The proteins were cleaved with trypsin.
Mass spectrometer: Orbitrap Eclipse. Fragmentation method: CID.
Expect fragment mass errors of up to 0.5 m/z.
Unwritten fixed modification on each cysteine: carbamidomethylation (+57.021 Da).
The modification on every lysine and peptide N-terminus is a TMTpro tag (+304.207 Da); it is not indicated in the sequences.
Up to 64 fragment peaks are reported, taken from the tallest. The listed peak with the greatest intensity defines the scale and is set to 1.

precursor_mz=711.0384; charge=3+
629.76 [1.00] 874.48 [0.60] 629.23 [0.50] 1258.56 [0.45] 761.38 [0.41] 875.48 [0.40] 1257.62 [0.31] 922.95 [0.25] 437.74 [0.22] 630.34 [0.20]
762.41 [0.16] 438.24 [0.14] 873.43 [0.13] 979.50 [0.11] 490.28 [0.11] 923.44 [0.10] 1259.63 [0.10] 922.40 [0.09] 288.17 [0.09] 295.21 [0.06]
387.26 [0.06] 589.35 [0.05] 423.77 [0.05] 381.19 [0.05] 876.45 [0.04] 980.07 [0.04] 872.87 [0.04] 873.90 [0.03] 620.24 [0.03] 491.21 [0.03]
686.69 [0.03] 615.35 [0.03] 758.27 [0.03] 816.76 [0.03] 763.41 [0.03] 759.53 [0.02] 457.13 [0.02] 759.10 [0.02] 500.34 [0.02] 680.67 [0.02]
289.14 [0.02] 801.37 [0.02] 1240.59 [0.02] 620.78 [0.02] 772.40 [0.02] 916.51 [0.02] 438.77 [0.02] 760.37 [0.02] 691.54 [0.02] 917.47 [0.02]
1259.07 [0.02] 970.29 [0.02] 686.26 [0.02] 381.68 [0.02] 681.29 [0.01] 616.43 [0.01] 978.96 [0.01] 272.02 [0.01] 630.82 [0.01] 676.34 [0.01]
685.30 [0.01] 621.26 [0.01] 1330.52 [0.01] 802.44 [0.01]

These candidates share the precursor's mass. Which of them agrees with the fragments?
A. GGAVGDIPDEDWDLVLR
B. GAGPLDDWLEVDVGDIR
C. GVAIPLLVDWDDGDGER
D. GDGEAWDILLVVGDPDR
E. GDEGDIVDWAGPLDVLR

The answer is GGAVGDIPDEDWDLVLR, option A. In terms of matched b and y ions, the counts are 14 for A, 4 for B, 2 for C, 1 for D and 6 for E.

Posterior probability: 0.99
Peak annotations: 288.17 y2, 295.21 b4 2+, 381.19 b6 2+, 387.26 y3, 437.74 b7 2+, 490.28 b3, 491.21 b3 isotope, 500.34 y4, 589.35 b4, 615.35 y5, 616.43 y5 isotope, 620.24 y10-H2O 2+, 629.76 y10 2+, 761.38 b6, 762.41 b6 isotope, 801.37 y6, 802.44 y6 isotope, 872.87 b14 2+, 874.48 b7, 875.48 b7 isotope, 916.51 y7, 922.95 b15 2+, 979.50 b16 2+, 1240.59 y10-NH3, 1257.62 y10